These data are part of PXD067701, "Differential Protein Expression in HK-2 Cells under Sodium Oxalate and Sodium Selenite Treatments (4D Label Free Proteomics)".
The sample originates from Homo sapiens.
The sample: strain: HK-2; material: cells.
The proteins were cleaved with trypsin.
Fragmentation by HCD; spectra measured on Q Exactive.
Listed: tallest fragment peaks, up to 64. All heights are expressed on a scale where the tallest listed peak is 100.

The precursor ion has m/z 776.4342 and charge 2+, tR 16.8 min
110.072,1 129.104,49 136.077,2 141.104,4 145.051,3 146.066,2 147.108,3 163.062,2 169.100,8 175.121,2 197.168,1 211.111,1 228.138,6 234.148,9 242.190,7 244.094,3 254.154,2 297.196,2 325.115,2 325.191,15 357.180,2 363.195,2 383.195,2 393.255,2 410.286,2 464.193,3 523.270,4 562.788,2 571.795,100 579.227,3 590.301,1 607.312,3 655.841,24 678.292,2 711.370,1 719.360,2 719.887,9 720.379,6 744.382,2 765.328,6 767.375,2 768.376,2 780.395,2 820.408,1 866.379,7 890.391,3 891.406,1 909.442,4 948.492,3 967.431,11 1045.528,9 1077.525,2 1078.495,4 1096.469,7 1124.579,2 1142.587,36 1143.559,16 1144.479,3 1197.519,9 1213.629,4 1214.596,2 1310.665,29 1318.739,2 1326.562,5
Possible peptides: {"IKPAPPQTEQVESK": "almost certain, 99%"}
Chemical formula: C68H114N18O23
Theoretical neutral mass: 1550.8304 Da
Precursor error: +15.1 ppm
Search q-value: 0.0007
Measured neutral mass: 1550.854 Da
Specificity: one end was not made by the enzyme
Fragment ions: [(129.104, "y1-H2O"), (141.104, "internal PA-CO"), (169.100, "internal PA"), (228.138, "internal QV"), (234.148, "y2"), (242.190, "b2"), (297.196, "internal KPA"), (357.180, "internal EQV"), (363.195, "y3"), (393.255, "b4-NH3"), (410.286, "b4"), (523.270, "y9++"), (562.788, "y10-H2O++"), (571.795, "y10++"), (607.312, "y11++"), (655.841, "y12++"), (711.370, "y13-NH3++"), (719.360, "y6"), (719.887, "y13++"), (820.408, "y7"), (948.492, "y8"), (1045.528, "y9"), (1124.579, "y10-H2O"), (1142.587, "y10"), (1213.629, "y11"), (1310.665, "y12"), (1318.739, "b12")]